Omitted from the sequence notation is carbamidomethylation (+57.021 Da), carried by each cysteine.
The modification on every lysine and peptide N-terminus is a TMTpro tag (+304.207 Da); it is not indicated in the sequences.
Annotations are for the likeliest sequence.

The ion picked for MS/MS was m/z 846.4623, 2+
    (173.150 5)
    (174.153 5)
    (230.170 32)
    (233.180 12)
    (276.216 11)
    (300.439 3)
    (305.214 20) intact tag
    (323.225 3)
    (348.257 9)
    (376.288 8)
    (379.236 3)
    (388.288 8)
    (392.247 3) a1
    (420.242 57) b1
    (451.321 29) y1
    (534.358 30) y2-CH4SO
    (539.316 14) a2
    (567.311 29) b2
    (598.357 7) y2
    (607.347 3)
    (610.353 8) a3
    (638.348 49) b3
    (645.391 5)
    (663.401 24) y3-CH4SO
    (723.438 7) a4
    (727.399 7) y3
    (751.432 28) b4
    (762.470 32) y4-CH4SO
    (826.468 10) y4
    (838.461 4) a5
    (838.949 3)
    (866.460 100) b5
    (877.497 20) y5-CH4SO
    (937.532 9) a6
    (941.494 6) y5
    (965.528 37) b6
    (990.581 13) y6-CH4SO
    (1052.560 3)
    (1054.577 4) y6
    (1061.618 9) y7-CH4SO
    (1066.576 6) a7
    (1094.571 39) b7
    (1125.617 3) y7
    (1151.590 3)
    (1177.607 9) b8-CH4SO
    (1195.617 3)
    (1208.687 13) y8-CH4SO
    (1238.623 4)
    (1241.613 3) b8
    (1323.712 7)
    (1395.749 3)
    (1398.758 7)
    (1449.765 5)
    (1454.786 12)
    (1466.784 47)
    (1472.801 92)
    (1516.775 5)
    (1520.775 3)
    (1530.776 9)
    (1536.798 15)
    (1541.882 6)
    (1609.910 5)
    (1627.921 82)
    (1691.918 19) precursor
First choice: DFALDVEM(ox)K - secure, 99%
Modified residues: oxidation on M8; Cleavages seen: 8 of 8; Observed mass: 1690.910 Da

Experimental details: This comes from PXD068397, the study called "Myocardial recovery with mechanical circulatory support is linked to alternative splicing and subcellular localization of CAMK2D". organism=Homo sapiens. Protease used: trypsin. The instrument was Q Exactive HF-X. Fragment m/z values are singly charged equivalents where a charge could be assigned, and as recorded otherwise.